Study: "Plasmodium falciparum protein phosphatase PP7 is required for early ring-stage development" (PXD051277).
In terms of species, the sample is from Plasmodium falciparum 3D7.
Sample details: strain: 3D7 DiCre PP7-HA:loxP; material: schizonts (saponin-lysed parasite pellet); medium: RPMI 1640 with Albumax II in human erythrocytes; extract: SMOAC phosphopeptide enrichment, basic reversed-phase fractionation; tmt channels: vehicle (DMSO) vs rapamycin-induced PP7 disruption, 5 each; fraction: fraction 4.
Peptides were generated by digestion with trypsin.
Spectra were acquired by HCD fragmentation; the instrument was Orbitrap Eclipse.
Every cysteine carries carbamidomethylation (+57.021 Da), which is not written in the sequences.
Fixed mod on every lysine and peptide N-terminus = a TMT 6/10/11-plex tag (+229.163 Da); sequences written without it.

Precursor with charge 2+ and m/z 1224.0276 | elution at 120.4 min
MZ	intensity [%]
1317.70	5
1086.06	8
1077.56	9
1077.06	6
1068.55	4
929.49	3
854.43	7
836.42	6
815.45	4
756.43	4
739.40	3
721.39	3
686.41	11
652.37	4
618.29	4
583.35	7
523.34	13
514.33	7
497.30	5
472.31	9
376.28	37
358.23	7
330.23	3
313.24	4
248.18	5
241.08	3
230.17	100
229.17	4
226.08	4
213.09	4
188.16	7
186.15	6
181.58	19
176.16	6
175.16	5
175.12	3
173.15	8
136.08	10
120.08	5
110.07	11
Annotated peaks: 376.28 = y1 | 523.34 = y2 | 686.41 = y3 | 815.45 = y4 | 929.49 = y5 | 1317.70 = y8 | 358.23 = b1 | 514.33 = b2 | 497.30 = b2-NH3 | 583.35 = b3-H3PO4 | 330.23 = a1 | 120.08 = F immonium | 136.08 = Y immonium | 230.17 = cleaved tag
Candidates, best first: {"QRS[Phospho]S[Phospho]S[Phospho]DFIQNEYFK": "98%"}
Modifications: phosphorylation on S3, phosphorylation on S4 and phosphorylation on S5
Calculated monoisotopic mass: 2446.0414 Da
Explained intensity: 58%
Cleavages seen: 8 of 13
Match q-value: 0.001
Protein's organism: Plasmodium falciparum
Order not shown by the fragments: S3-D6, F7-Q9